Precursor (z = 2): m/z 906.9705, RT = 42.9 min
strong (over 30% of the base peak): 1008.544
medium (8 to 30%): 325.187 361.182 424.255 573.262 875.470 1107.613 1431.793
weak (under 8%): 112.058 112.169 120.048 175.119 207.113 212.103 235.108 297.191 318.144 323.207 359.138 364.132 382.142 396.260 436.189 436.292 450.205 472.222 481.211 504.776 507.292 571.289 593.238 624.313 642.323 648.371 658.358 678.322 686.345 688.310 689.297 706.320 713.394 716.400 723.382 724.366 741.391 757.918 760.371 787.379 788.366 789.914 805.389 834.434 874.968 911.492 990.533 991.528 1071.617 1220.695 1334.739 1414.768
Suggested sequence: SFM(+15.99)PNLVPPKIPDGER
Posterior probability: 0.99
Mods: oxidation on M3
Precursor error: +1.3 ppm
Bond coverage: 11 of 15
Residues whose order the peaks leave open: S1-F2, P9-K10, P12-D13, G14-E15
Peak labels:
175.119 → y(1)
207.113 → a(2)
212.103 → internal-PN
235.108 → b(2)
318.144 → b(3)-CH4SO
323.207 → internal-PPK
325.187 → internal-PNL
359.138 → internal-M(+15.99)PN
361.182 → y(3)
364.132 → b(3)-H2O
382.142 → b(3)
424.255 → internal-PNLV
436.292 → internal-PPKI
472.222 → internal-M(+15.99)PNL
504.776 → y(9)^2
573.262 → y(5)
593.238 → b(5)
642.323 → b(6)-CH4SO
648.371 → internal-PPKIPD
678.322 → a(6)
686.345 → y(6)
688.310 → b(6)-H2O
689.297 → b(6)-NH3
706.320 → b(6)
716.400 → y(13)^2
741.391 → b(7)-CH4SO
757.918 → y(14)-CH4SO^2
787.379 → b(7)-H2O
788.366 → b(7)-NH3
789.914 → y(14)^2
805.389 → b(7)
874.968 → precursor-CH4SO^2
875.470 → precursor-CH4SO^2 iso1
911.492 → y(8)
990.533 → y(9)-H2O
991.528 → y(9)-NH3
1008.544 → y(9)
1107.613 → y(10)
1220.695 → y(11)
1334.739 → y(12)
1414.768 → y(13)-NH3
1431.793 → y(13)

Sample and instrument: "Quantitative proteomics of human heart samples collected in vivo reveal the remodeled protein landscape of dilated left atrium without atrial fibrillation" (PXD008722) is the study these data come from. Sampled organism(s): Homo sapiens. Sample details: material: right atrium biopsy; clinical group: mitral valve regurgitation; fraction: 9. Cleavage enzyme: trypsin. Instrument used: Q Exactive. Fragmentation used: HCD.